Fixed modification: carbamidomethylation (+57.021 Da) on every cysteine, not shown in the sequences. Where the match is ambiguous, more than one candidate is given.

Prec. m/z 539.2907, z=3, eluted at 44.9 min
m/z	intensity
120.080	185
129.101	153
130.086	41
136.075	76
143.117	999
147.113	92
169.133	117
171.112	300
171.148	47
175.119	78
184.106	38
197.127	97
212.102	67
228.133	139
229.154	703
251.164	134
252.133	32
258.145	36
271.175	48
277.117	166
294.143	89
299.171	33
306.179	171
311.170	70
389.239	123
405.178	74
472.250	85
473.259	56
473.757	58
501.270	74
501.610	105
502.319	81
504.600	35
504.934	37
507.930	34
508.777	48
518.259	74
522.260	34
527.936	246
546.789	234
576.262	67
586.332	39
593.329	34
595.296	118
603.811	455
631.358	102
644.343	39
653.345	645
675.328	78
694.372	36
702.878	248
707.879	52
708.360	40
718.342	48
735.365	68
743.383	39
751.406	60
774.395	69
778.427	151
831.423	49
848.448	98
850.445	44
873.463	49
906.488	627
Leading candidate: NPVVNFSLEDIGRR
Conf.: almost certain
Modified residues: none
Organism: Caenorhabditis elegans
Observed mass: 1614.850 Da
Stretches of unproven order: S7-D10, I11-R13
Marked peaks: F immonium (120.08), y_1 (175.12), a_2 (184.11), b_2 (212.10), y_4^2 (251.16), b_3-17 (294.14), b_3 (311.17), y_8^2 (473.26), y_8^2+i (473.76), y_13^3 (501.27), y_13^3+i (501.61), y_9^2 (546.79), y_10-17^2 (595.30), y_10^2 (603.81), y_11-18^2 (644.34), y_11^2 (653.35), y_12-17^2 (694.37), y_12^2 (702.88), y_13^2 (751.41)

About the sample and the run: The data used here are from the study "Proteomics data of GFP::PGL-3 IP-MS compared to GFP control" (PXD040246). The origin of the sample is Caenorhabditis elegans. Sample details: material: embryos; treatment: heat stress (26 °C); extract: GFP-Trap immunoprecipitation. Peptides were generated by digestion with trypsin. MS instrument: Orbitrap Exploris 480 | fragmentation: HCD.